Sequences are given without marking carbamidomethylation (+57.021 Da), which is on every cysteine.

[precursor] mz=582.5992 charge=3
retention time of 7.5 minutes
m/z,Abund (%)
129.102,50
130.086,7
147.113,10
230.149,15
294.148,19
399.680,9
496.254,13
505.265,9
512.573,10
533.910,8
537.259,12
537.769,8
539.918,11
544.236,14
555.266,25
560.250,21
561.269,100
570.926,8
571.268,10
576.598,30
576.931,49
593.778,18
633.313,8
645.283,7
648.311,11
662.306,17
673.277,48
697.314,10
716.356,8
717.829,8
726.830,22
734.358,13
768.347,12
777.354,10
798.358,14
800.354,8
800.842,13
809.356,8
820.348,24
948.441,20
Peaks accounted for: y1 at 147.113, y2 at 294.148, y4 at 560.250, y5 at 697.314, y6 at 798.358, y6(2+) at 399.680, y8(2+) at 537.259, b4 at 544.236, b5 at 673.277, b6 at 820.348, b7 at 948.441, b9(2+) at 593.778, b10(2+) at 662.306, b11(2+) at 726.830, b12(2+) at 800.354, y1-H2O at 129.102, y1-NH3 at 130.086, y2-CH4SO at 230.149, y4-CH4SO at 496.254, y5-CH4SO at 633.313, y6-CH4SO at 734.358, y8-CH4SO(2+) at 505.265, b11-H2O(2+) at 717.829, a5 at 645.283, precursor-CH4SO(3+) at 561.269, precursor-H2O(3+) at 576.598, precursor-NH3(3+) at 576.931
Candidate: EREEEFKTHHEM[Oxidation]K (confidence 99%)
Mods: oxidation on M12 | Calculated mass: 1744.7839 Da | Matched intensity: 80% | Backbone bonds with an ion: 9 of 12 | Source protein: Bcl-2-associated transcription factor 1 (BCLAF1, Q9NYF8) | Residues: 772-784 | Taxon: Homo sapiens | Stretches of unproven order: E1-E4

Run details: The sample was obtained from Homo sapiens. Sample conditions: method: label-free. Protease for the digest: trypsin. Frag. method: HCD.